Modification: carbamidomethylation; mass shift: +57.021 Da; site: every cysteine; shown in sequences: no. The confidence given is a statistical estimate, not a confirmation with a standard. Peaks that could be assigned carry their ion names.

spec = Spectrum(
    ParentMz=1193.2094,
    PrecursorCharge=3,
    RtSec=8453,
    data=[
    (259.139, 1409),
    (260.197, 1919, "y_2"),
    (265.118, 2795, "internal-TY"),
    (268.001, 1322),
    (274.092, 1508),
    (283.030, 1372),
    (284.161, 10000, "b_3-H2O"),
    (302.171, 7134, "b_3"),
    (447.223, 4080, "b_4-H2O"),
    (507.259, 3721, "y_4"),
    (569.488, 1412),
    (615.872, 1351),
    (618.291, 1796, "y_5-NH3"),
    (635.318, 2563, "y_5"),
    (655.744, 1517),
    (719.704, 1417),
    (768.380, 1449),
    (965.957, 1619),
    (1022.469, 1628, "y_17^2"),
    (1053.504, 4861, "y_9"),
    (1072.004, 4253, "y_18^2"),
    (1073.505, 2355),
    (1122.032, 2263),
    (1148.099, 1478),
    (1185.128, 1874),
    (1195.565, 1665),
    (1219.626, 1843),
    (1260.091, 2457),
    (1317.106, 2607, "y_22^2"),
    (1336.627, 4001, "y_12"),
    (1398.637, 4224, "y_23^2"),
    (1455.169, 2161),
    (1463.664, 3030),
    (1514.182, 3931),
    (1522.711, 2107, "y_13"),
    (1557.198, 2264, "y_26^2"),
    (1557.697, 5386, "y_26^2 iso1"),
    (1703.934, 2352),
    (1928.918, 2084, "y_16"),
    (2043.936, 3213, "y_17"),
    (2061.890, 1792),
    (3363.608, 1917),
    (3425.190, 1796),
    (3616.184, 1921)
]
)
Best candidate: SLTYSTEYDEFVVDSYRWPADSMTVQSCKL, probability 0.90
Modified residues: only the fixed ones; Calculated mass: 3576.6065 Da; Mass error: -0.0 ppm; Share of listed intensity explained: 60%; Bond coverage: 13 of 29; Stretches of unproven order: S1-T3, S5-E7, D9-V12, S15-R17, P19-D21, S22-V25, S27-C28, K29-L30

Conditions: The sample analysed here came from Sparus aurata. Sample details: material: liver; trial: net handling; time: 45 days. The digest was prepared with trypsin. Recorded on Q Exactive.